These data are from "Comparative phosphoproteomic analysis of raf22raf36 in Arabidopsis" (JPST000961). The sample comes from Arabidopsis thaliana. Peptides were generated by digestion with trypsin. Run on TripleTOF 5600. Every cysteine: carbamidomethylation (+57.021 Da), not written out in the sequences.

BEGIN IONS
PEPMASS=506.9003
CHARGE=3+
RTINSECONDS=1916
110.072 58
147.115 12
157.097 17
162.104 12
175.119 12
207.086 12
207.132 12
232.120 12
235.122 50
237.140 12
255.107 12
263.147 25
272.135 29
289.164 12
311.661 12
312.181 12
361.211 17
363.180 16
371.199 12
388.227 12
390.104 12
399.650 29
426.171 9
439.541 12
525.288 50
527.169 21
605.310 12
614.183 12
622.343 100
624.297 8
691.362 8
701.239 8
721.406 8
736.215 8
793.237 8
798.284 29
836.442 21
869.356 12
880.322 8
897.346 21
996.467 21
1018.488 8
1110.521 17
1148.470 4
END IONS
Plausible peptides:
- PSSHNCDVPHVNR (confidence 99%)
Elemental formula: C61H95N23O21S
Monoisotopic mass: 1517.6794 Da
Explained intensity: 68%
Backbone bonds with an ion: 10 of 12
Precursor neutral mass: 1517.679 Da
Cleavage: one end was not made by the enzyme
Order not fixed by the main ion series: P1-S3
Peak annotations:
175.119: y1
289.164: y2
388.227: y3
525.288: y4
263.147: y4++
622.343: y5
721.406: y6
361.211: y6++
836.442: y7
996.467: y8
1110.521: y9
624.297: y10++
798.284: b7
399.650: b7++
897.346: b8
272.135: y2-NH3
371.199: y3-NH3
605.310: y5-NH3
880.322: b8-NH3
157.097: a2
869.356: a8
426.171: internal SSHN
527.169: internal HNCD
110.072: Imm-H